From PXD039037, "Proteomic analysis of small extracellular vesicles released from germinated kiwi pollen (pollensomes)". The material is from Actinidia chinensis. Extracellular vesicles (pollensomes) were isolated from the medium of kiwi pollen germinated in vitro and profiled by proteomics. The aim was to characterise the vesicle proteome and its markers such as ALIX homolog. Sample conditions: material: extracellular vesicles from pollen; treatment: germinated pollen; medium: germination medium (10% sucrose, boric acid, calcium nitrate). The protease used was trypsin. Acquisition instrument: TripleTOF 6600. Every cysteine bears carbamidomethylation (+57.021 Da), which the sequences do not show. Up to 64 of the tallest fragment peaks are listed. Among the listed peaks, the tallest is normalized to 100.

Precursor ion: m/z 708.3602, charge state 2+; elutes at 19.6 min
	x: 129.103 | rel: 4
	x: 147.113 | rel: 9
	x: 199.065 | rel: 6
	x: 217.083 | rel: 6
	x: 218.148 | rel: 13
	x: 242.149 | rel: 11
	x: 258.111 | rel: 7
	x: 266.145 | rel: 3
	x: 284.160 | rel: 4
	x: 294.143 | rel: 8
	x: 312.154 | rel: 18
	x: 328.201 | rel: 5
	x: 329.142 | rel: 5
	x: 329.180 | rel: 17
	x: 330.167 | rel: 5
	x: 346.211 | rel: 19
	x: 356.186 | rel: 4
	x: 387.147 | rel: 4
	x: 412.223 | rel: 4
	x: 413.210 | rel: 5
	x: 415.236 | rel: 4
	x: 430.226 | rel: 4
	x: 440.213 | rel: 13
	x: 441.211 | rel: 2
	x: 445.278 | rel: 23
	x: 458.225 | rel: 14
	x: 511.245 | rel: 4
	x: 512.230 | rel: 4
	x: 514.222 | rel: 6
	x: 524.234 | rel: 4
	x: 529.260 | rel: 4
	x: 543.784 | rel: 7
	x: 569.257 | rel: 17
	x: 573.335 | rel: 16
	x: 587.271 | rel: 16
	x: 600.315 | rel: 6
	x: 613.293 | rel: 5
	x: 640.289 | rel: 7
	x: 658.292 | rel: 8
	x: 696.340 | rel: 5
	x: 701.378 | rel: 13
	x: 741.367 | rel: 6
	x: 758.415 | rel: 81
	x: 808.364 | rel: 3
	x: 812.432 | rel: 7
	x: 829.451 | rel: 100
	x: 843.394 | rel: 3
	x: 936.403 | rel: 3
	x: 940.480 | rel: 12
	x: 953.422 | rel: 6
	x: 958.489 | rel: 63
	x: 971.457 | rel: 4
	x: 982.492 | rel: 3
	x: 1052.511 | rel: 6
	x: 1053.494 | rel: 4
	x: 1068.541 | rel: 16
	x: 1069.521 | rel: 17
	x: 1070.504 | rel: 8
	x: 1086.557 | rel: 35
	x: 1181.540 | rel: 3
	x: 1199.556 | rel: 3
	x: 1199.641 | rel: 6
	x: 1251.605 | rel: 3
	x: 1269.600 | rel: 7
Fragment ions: 147.113 is y1 +K | 218.148 is y2 +A | 346.211 is y3 +Q | 445.278 is y4 +V | 573.335 is y5 +Q | 758.415 is y7 +GQ | 829.451 is y8 +A | 415.236 is y8²⁺ | 958.489 is y9 +E | 1086.557 is y10 +Q | 543.784 is y10²⁺ | 1199.641 is y11 +I | 600.315 is y11²⁺ | 217.083 is b2 +ES | 330.167 is b3 +I | 458.225 is b4 +Q | 587.271 is b5 +E | 658.292 is b6 +A | 843.394 is b8 +GQ | 971.457 is b9 +Q | 1070.504 is b10 +V | 1269.600 is b12 +QA | 129.103 is y1-H2O | 328.201 is y3-H2O | 329.180 is y3-NH3 | 812.432 is y8-NH3 | 940.480 is y9-H2O | 1068.541 is y10-H2O | 1069.521 is y10-NH3 | 312.154 is b3-H2O | 440.213 is b4-H2O | 569.257 is b5-H2O | 640.289 is b6-H2O | 953.422 is b9-H2O | 1052.511 is b10-H2O | 1053.494 is b10-NH3 | 1181.540 is b11-NH3 | 1251.605 is b12-H2O | 242.149 is internal IQ | 258.111 is internal QE
Top hit: ESIQEAGQQVQAK - almost certain, 99%
Mods: none
Explained intensity: 85%
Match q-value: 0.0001
Observed mass: 1414.706 Da
Residues whose order the peaks leave open: E1-S2, G7-Q8